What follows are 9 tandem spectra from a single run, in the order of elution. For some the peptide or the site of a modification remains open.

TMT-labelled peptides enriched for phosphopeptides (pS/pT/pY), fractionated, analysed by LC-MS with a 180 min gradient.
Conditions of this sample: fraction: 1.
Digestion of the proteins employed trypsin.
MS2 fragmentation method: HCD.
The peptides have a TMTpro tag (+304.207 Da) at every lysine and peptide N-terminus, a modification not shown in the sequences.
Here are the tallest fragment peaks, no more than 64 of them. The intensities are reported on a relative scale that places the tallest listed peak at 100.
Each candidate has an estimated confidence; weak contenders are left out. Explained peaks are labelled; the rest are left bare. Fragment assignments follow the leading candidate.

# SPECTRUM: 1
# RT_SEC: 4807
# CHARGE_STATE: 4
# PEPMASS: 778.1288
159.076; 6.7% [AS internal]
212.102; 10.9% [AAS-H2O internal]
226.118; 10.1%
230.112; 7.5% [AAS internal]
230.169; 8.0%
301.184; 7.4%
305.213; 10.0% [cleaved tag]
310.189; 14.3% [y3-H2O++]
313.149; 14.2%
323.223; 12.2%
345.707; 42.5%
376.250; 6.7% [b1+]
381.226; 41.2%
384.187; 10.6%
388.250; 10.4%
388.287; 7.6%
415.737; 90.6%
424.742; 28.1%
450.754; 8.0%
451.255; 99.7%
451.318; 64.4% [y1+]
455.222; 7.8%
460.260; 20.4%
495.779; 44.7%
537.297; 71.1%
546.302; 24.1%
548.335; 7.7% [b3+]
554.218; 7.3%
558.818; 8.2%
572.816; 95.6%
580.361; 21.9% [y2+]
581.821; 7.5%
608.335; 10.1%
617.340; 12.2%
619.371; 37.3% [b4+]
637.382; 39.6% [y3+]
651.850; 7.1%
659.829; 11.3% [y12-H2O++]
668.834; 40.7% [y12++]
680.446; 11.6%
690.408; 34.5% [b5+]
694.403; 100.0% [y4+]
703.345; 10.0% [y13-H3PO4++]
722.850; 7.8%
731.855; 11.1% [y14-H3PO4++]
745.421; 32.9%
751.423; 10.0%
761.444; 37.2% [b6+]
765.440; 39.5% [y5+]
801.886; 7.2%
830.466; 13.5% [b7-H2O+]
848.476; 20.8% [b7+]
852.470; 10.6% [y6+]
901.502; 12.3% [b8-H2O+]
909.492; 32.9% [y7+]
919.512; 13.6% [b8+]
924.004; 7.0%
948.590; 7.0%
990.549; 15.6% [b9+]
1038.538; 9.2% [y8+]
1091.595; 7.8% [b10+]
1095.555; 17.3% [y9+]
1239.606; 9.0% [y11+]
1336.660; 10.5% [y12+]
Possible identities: {"AATAAASAATAASAASGS[Phospho]PGSGEGSAGGEK": "80%", "AATAAASAATAAS[Phospho]AASGSPGSGEGSAGGEK": "15%"}
Too few site-determining ions to place the modification firmly.
Observed mass: 3108.486 Da

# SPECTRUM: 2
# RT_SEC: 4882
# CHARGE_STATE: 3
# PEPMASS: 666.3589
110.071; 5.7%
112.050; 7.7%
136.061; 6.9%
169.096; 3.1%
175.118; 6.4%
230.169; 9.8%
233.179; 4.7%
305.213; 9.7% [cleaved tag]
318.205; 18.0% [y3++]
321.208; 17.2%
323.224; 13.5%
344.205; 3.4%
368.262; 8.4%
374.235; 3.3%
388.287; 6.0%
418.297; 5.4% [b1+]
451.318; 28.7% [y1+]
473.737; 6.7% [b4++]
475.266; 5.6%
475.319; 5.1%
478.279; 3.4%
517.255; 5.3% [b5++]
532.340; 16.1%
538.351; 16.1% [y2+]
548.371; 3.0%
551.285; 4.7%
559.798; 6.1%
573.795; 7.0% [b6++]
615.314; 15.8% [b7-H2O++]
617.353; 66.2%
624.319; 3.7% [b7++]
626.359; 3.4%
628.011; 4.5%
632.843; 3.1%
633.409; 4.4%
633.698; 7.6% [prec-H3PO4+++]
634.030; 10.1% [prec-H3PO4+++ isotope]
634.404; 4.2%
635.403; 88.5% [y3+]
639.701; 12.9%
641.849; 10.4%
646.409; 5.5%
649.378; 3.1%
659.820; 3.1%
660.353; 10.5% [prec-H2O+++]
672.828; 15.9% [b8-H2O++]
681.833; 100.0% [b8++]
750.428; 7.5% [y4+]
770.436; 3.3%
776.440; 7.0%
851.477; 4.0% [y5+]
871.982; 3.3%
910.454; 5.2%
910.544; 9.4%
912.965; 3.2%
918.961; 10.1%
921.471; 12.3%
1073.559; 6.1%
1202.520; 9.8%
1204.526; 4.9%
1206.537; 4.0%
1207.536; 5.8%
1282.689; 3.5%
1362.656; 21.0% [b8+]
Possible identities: {"IRY[Phospho]ESLTDPSK": "99%"}
PTMs: phosphorylation on Y3
Intensity explained: 52%
Bond coverage: 8 of 10
Observed mass: 1996.055 Da

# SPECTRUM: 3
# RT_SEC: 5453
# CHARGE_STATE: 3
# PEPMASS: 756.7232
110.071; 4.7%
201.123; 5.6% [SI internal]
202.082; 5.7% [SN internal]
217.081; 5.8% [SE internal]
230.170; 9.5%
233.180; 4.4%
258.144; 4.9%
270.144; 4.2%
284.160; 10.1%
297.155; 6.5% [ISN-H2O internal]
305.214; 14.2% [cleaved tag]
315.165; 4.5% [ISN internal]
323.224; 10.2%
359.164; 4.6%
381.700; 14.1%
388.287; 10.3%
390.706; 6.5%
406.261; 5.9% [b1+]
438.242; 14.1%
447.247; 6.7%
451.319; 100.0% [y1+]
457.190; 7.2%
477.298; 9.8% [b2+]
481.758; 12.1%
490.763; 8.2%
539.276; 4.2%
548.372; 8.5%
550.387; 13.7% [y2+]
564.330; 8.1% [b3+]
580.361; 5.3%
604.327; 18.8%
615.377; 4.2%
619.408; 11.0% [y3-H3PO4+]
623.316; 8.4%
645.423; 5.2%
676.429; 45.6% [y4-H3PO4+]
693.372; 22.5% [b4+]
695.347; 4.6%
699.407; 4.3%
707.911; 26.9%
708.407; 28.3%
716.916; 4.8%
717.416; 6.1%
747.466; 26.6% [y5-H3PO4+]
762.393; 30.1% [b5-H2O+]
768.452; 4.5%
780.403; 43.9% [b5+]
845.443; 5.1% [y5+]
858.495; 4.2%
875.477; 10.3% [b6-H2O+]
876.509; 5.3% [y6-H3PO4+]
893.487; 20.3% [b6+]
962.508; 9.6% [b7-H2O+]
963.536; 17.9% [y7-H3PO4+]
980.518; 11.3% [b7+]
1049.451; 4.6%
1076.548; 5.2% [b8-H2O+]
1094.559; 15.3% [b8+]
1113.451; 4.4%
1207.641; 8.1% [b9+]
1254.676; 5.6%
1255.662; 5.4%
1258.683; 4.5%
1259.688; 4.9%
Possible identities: {"TASESISNLSEAGS[Phospho]VK": "99%"}
PTMs: phosphorylation on S14
Intensity explained: 61%
Bond coverage: 12 of 15
Observed mass: 2267.148 Da

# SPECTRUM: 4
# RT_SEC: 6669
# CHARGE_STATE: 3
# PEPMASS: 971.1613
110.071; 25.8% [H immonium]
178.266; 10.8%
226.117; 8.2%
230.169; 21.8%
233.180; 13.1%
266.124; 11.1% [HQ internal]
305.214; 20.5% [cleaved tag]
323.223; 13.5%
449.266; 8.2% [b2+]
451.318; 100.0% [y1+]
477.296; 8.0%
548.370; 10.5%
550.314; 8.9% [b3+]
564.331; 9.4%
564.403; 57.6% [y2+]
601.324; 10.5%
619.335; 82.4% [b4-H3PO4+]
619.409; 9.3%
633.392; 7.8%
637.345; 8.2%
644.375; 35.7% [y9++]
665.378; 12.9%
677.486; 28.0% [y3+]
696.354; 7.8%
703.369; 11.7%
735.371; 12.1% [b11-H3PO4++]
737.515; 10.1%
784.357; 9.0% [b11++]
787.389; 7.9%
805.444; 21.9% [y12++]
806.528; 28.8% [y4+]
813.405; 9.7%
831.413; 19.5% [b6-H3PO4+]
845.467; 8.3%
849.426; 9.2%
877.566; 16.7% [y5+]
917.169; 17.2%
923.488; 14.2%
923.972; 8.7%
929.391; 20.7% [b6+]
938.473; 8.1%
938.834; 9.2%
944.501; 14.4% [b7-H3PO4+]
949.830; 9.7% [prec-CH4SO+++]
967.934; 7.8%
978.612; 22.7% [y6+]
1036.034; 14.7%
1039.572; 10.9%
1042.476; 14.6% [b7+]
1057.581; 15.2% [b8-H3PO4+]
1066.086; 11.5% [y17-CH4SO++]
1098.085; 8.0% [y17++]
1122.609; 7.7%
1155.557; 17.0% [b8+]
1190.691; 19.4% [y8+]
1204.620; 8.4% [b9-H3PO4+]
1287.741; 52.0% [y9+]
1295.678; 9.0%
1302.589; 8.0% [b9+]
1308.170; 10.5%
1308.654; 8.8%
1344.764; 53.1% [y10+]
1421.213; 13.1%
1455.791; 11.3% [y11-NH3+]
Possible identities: {"GSTS[Phospho]PDLLM[Oxidation]HQGPPDTAEIIK": "98%"}
PTMs: phosphorylation on S4 and oxidation on M9
Intensity explained: 69%
Bond coverage: 16 of 20
Observed mass: 2910.462 Da

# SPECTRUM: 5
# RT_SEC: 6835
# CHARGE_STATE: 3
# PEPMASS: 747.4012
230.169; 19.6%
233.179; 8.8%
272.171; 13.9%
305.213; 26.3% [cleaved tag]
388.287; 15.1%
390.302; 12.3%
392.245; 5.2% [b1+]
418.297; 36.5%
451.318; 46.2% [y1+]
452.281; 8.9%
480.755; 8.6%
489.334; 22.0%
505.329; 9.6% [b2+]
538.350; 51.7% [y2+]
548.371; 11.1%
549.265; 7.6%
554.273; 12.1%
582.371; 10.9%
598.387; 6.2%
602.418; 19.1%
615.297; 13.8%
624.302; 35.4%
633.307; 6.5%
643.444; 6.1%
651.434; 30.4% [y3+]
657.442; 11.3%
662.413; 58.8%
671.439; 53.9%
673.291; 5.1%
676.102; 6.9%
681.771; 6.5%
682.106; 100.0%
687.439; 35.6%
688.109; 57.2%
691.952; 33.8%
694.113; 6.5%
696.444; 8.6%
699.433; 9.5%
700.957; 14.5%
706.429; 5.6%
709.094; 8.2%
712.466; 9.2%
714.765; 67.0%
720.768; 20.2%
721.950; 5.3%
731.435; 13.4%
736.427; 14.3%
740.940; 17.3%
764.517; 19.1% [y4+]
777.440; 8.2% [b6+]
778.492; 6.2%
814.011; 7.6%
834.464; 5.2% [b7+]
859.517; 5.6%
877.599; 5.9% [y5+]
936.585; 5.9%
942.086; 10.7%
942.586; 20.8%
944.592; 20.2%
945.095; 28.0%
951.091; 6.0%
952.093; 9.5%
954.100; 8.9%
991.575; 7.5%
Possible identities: {"SLGGGTGS[Phospho]GM[Oxidation]GTLLISK": "95%"}
PTMs: phosphorylation on S8 and oxidation on M10
Intensity explained: 17%
Bond coverage: 9 of 16
Observed mass: 2239.182 Da
Peptide ends: one end was not made by the enzyme

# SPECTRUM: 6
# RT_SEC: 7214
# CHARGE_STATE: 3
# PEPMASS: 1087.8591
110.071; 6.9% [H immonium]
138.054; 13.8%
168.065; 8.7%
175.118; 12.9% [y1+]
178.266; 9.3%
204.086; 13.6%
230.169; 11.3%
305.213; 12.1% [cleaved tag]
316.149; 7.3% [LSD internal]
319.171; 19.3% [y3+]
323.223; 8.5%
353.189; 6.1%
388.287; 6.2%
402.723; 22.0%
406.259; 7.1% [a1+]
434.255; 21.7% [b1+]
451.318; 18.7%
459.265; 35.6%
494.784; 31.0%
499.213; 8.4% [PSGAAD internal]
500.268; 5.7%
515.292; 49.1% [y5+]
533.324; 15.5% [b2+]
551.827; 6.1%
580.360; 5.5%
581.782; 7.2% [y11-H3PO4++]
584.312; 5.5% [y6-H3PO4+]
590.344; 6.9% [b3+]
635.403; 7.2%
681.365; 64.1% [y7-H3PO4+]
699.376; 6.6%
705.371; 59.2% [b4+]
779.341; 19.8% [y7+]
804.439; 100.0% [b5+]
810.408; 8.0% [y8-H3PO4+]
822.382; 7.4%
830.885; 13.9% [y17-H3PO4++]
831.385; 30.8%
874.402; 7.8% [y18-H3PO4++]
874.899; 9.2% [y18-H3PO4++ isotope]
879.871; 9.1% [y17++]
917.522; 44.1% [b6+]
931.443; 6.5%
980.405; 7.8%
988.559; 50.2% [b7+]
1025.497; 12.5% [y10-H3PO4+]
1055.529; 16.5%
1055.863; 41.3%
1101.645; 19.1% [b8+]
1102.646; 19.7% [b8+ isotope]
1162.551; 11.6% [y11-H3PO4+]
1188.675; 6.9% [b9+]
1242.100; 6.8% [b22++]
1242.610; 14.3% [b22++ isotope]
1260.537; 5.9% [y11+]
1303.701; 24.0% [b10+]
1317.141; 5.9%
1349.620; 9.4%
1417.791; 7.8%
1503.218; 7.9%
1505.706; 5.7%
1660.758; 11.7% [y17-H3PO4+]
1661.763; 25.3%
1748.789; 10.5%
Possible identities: {"EVGDVIALSDISPSGAADHSQEPS[Phospho]PVGSR": "99%"}
PTMs: phosphorylation on S24
Intensity explained: 64%
Bond coverage: 16 of 28
Observed mass: 3260.555 Da

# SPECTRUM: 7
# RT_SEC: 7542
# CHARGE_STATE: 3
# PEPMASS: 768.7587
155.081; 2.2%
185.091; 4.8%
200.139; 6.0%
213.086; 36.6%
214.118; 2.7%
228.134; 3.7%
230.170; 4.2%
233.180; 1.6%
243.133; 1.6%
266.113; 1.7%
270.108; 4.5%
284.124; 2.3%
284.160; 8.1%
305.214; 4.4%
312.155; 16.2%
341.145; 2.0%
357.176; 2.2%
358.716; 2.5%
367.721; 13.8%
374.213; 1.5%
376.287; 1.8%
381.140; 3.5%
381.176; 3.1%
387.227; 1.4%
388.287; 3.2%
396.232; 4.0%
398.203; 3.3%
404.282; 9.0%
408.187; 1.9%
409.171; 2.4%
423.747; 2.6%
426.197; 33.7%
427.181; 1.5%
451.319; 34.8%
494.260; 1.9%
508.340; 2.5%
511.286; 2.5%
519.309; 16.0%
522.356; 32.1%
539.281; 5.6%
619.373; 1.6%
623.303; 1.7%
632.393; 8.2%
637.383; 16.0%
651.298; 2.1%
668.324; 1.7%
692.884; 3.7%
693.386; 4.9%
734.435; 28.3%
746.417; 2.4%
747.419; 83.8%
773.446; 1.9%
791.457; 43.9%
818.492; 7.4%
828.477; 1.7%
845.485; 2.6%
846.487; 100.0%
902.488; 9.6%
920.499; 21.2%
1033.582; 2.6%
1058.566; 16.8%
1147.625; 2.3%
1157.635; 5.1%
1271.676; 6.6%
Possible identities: no reliable match
Observed mass: 2303.254 Da

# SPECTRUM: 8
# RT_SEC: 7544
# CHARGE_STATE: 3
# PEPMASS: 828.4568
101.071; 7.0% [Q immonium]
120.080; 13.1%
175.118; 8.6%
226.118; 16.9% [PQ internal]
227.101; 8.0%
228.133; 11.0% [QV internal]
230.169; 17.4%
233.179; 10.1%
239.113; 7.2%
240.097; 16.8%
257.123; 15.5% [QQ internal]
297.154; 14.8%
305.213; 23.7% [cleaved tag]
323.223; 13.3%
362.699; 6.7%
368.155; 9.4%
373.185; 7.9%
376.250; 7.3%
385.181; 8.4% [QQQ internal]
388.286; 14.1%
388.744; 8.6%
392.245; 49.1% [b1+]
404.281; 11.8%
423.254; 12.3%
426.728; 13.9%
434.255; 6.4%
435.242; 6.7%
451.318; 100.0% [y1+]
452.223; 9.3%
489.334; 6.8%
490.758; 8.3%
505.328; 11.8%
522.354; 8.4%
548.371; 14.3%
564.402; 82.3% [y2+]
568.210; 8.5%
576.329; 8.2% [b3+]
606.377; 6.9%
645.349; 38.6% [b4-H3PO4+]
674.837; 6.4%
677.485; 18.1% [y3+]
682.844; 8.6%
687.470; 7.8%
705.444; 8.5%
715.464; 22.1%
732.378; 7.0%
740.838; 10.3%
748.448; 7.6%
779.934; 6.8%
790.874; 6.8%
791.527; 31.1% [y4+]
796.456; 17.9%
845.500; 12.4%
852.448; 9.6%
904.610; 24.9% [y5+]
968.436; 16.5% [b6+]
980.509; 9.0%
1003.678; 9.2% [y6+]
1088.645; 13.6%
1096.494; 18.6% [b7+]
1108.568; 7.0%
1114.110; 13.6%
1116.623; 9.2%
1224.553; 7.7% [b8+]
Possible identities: {"SPSS[Phospho]PQQQQQVLNILK": "98%"}
PTMs: phosphorylation on S4
Intensity explained: 51%
Bond coverage: 11 of 15
Observed mass: 2482.349 Da

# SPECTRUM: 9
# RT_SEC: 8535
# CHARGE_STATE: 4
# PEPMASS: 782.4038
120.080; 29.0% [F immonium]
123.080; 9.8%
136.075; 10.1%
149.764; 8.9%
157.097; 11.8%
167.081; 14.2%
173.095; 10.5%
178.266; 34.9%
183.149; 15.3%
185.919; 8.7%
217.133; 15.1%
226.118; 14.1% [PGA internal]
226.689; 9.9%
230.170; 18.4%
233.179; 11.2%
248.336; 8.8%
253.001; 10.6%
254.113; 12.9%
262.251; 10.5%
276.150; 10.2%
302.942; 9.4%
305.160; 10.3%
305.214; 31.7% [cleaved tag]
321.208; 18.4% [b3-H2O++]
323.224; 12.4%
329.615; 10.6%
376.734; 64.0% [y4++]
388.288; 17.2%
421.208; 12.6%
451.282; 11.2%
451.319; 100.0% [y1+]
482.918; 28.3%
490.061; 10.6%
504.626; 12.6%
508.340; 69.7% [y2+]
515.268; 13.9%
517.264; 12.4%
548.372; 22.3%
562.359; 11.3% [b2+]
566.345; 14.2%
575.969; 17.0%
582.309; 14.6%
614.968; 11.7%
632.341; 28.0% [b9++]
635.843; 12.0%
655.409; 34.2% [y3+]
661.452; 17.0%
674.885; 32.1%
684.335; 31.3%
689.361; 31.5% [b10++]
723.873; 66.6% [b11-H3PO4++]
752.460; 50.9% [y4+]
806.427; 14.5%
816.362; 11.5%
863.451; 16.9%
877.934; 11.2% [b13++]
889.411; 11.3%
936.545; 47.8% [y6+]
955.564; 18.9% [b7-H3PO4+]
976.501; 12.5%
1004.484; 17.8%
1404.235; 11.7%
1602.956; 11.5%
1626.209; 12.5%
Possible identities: {"TRPGAVS[Phospho]PLNS[Phospho]PLSTTFPSPFGK": "95%"}
PTMs: phosphorylation on S7 and phosphorylation on S11
Intensity explained: 48%
Bond coverage: 9 of 22
Observed mass: 3125.586 Da